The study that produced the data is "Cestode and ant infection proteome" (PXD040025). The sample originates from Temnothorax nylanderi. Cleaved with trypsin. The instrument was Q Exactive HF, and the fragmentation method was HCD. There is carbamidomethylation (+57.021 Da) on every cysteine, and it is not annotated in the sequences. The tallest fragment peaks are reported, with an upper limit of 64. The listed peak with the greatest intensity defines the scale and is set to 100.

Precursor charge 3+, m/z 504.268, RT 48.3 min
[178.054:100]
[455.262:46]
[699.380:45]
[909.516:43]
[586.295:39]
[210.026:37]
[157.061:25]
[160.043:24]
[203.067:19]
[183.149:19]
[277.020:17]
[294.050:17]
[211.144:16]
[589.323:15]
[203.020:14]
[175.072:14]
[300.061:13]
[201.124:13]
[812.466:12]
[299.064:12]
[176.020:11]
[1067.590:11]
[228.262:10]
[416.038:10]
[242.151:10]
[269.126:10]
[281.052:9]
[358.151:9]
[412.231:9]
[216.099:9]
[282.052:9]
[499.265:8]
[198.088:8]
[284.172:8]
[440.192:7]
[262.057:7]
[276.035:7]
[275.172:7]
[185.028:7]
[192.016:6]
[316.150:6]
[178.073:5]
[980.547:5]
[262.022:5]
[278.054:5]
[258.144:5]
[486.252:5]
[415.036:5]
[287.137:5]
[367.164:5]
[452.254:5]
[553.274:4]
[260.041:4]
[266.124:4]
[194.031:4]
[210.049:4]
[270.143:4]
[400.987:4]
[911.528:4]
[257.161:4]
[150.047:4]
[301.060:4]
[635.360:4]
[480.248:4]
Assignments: 275.172 y2 +QK, 412.231 y3 +H, 499.265 y4 +S, 586.295 y5 +S, 699.380 y6 +L, 812.466 y7 +L, 909.516 y8 +P, 455.262 y8^2+, 980.547 y9 +A, 1067.590 y10 +S, 203.067 b2 +SD, 316.150 b3 +I, 257.161 y2-18, 258.144 y2-17, 589.323 y11-18^2+, 175.072 a2, 269.126 int(QSA-18), 287.137 int(QSA), 440.192 int(SSHQ)
Assignment: SDIQSAPLLSSHQK
Estimated confidence: 99%
PTMs: none
Calculated mass: 1509.7787 Da
Matched intensity: 38%
Bonds covered: 11 of 13
Measured neutral mass: 1509.782 Da